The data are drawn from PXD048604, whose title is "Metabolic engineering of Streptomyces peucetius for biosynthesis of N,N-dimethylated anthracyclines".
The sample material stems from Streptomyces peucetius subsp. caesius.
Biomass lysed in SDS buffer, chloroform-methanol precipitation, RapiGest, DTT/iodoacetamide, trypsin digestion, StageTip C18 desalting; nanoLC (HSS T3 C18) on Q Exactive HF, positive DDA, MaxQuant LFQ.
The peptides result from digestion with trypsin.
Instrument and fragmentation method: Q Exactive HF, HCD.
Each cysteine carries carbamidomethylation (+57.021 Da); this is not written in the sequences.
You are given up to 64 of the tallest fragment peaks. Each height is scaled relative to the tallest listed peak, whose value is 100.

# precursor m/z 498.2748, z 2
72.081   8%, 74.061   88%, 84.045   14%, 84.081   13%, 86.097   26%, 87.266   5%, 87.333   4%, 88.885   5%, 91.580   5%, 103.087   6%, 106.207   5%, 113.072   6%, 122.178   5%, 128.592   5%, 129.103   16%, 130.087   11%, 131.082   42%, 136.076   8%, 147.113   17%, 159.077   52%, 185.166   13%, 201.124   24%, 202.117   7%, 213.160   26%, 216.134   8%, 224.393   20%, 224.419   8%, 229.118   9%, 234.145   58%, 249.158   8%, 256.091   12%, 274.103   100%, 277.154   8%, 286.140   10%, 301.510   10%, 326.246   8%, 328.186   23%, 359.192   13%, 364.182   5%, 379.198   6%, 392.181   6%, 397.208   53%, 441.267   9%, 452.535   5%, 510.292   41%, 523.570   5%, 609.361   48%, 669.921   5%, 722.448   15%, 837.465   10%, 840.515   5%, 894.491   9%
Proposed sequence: TGDIVLYSK (0.99)
Formula: C45H74N10O15; Calculated mass: 994.5335 Da; Mass error: +1.5 ppm; Share of listed intensity explained: 84%; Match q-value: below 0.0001; Taxon: Streptomyces peucetius; Precursor neutral mass: 994.535 Da; Order not shown by the fragments: none
Interpreted peaks: immonium V at 72.081, a1 at 74.061, immonium K-NH3 at 84.081, immonium L/I at 86.097, y1-H2O at 129.103, y1-NH3 at 130.087, a2 at 131.082, immonium Y at 136.076, y1 at 147.113, b2 at 159.077, int IV-CO at 185.166, int DI-CO at 201.124, int IV at 213.160, y2-H2O at 216.134, int DI at 229.118, y2 at 234.145, int LY-CO at 249.158, b3-H2O at 256.091, b3 at 274.103, int LY at 277.154, int GDI at 286.140, int IVL at 326.246, int DIV at 328.186, y3-H2O at 379.198, y3 at 397.208, int DIVL at 441.267, y4 at 510.292, y5 at 609.361, y6 at 722.448, y7 at 837.465, y8 at 894.491